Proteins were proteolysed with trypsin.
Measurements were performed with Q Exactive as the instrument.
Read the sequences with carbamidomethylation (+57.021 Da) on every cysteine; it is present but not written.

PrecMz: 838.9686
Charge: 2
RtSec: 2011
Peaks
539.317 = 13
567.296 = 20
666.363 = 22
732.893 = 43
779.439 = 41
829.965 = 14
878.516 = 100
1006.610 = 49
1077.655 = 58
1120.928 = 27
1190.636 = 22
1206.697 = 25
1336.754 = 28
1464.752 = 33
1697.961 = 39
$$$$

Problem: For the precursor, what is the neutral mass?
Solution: The neutral mass is 1675.923 Da, from (m/z − 1.00728) × 2.

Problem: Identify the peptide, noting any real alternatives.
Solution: {"VIEEEAKVIVGTYAR": "very high"}

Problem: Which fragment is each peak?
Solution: [(567.30, "y5"), (666.36, "y6"), (779.44, "y7"), (878.52, "y8"), (1006.61, "y9"), (1077.66, "y10"), (539.32, "y10++"), (1206.70, "y11"), (1464.75, "y13"), (732.89, "y13++"), (829.97, "parent-H2O++")]

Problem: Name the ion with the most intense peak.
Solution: The m/z 878.516 peak is y8, meaning the last 8 residues (VIVGTYAR), charge 1+.

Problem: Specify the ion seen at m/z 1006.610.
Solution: The signal at m/z 1006.610 corresponds to y9, namely the last 9 residues (KVIVGTYAR), charge 1+.

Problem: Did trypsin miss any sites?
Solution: Yes: after K7 (1 in all).

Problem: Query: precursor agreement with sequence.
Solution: Error +4.9 ppm vs. calculated m/z 838.9645.